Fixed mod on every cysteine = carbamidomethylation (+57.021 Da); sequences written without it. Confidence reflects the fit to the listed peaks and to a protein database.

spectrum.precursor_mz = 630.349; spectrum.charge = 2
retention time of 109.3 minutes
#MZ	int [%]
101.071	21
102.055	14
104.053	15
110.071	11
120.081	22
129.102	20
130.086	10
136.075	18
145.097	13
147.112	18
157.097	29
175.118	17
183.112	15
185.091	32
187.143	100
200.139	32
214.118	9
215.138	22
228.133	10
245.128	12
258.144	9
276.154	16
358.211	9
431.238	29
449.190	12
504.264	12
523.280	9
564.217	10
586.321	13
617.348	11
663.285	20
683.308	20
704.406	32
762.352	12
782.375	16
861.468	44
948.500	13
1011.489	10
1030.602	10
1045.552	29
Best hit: TLPSPFILDEK (firm, 99%)
Mods: none; Monoisotopic mass: 1258.6809 Da; Share of listed intensity explained: 61%; Backbone bonds with an ion: 7 of 10; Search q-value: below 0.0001; Protein match: UDP-N-acetylglucosamine pyrophosphorylase 1, like 1 (UAP1L1, A0A671YFM0); Protein positions: 484-494; Organism: Sparus aurata
What each peak is:
187.143 a2
861.468 y7
185.091 PS internal
431.238 y7^2
1045.552 y9
157.097 PS-CO internal
120.081 immonium F
215.138 b2
129.102 y1-H2O
147.112 y1
276.154 y2
102.055 immonium E
948.500 y8
586.321 PFILD internal
504.264 y4
245.128 PF internal
617.348 y5
130.086 y1-NH3
358.211 PFI internal
523.280 y9^2
258.144 y2-H2O
Probable co-eluting peptide: NRDPAEVVELVVDNCR (3+), giving y1 175.118, y3 449.190, y4 564.217, y5 663.285, b6 683.308, y6 762.352, b7 782.375

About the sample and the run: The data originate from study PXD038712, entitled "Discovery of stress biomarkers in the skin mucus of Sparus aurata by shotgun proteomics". The sample originates from Sparus aurata. The sample: material: skin mucus; treatment: hypoxia. Proteins were cut into peptides with trypsin. Acquisition was done on Q Exactive.